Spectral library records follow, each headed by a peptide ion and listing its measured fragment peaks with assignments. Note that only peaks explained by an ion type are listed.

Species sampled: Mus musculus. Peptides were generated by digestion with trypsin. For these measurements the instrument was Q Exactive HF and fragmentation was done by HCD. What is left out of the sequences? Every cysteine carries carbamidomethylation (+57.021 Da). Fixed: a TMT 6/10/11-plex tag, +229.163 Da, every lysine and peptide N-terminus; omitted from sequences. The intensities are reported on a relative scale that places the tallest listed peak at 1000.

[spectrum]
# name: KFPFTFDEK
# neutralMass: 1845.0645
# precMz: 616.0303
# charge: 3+
230.170 1000 <tag ion>
505.318 359 <y2>
376.276 196 <y1>
120.081 194 <Imm-F>
620.346 185 <y3>
587.428 171 <b1>
868.462 136 <y5>
367.752 129 <b2²⁺>
734.497 117 <b2>
294.218 117 <b1²⁺>
767.414 111 <y4>
1112.583 108 <y7>
489.813 67 <b4²⁺>
706.502 63 <a2>
559.434 61 <a1>
671.384 51 <b7²⁺>
487.309 50 <y2-H2O>
1259.650 35 <y8>
950.627 32 <a4>
346.177 20 <internal PFT>
1015.529 20 <y6>
540.336 18 <b5²⁺>
978.615 16 <b4>
Chance of being right: 99%